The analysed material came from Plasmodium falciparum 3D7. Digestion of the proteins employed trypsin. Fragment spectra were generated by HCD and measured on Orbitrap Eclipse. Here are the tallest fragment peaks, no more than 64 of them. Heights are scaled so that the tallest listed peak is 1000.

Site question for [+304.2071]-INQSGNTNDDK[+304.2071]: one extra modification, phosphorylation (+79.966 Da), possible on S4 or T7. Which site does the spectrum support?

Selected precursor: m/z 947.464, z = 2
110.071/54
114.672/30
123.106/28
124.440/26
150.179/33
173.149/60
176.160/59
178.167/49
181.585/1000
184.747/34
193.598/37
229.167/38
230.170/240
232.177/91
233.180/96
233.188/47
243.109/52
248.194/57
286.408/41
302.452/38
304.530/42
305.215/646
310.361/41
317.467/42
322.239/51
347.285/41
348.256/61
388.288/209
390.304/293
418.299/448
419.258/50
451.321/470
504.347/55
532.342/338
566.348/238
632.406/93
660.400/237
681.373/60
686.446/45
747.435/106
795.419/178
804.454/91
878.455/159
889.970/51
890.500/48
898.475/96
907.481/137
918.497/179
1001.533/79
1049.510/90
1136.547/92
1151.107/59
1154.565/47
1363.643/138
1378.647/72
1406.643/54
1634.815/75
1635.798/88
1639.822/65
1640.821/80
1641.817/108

Fits T7, not S4: b4 at 747.435, b5 at 804.454 and b6 at 918.497. Result: site T7, [+304.2071]-INQSGNT[+79.9663]NDDK[+304.2071].

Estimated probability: 0.99
Peak identities: 243.109 = NQ internal, 305.215 = tag ion, 390.304 = a1, 418.299 = b1, 451.321 = y1, 504.347 = a2, 532.342 = b2, 566.348 = y2, 632.406 = a3, 660.400 = b3, 681.373 = y3, 747.435 = b4, 795.419 = y4, 804.454 = b5, 878.455 = y5-H3PO4, 890.500 = a6, 898.475 = precursor-H3PO4 2+, 918.497 = b6, 1001.533 = b7-H3PO4, 1049.510 = y7-H3PO4, 1136.547 = y8-H3PO4, 1378.647 = y10-H3PO4